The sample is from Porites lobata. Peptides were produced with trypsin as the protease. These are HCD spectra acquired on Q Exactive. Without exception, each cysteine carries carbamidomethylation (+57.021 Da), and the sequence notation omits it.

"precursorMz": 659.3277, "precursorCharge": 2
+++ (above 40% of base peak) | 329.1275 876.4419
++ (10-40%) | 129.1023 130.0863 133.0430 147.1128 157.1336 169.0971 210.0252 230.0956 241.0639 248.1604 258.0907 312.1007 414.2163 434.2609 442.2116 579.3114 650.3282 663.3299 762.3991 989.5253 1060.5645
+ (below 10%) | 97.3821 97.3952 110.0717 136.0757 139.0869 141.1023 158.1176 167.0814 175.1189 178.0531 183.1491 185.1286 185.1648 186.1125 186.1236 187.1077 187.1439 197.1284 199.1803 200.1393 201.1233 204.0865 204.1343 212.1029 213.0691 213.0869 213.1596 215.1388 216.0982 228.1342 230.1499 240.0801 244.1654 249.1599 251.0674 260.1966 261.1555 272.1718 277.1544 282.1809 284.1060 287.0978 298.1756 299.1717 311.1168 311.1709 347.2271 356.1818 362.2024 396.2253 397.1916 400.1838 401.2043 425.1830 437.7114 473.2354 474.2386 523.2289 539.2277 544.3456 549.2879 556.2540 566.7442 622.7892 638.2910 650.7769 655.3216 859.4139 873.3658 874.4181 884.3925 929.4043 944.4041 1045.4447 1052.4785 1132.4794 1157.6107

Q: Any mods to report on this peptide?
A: None.

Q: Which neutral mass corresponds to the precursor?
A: Subtract 1.00728 from the m/z and multiply the result by 2: 1316.641 Da.

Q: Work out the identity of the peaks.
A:
  329.1275 b3
  876.4419 y8
  989.5253 y9
  248.1604 y2
  147.1128 y1
  129.1023 y1-H2O
  579.3114 y11++
  663.3299 y6
  1060.5645 y10
  442.2116 b4
  434.2609 y4
  258.0907 b2
  133.0430 a1
  762.3991 y7
  130.0863 y1-NH3
  230.0956 a2
  169.0971 internal-PA
  157.1336 internal-AI-CO
  414.2163 a4
  228.1342 internal-IN
  230.1499 y2-H2O
  141.1023 internal-PA-CO
  185.1286 internal-AI
  347.2271 y3
  859.4139 y8-NH3
  282.1809 internal-PAI
  549.2879 y5
  638.2910 b6-NH3
  655.3216 b6
  539.2277 b5-NH3
  299.1717 internal-AIN
  311.1168 b3-H2O
  1157.6107 y11
  556.2540 b5
  201.1233 internal-VT
  187.1077 internal-SV
  1052.4785 b10-H2O
  200.1393 internal-IN-CO
  240.0801 b2-H2O
  884.3925 b8
  396.2253 internal-PAIN

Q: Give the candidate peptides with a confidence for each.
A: CPAINVNDSVTK
P(correct): 99%

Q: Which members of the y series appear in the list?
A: y1, y2, y3, y4, y5, y6, y7, y8, y9, y10 and y11.

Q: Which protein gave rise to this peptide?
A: Adenosylhomocysteinase (PLOB_00021121, A0ABN8RHM6), residues 170 to 181.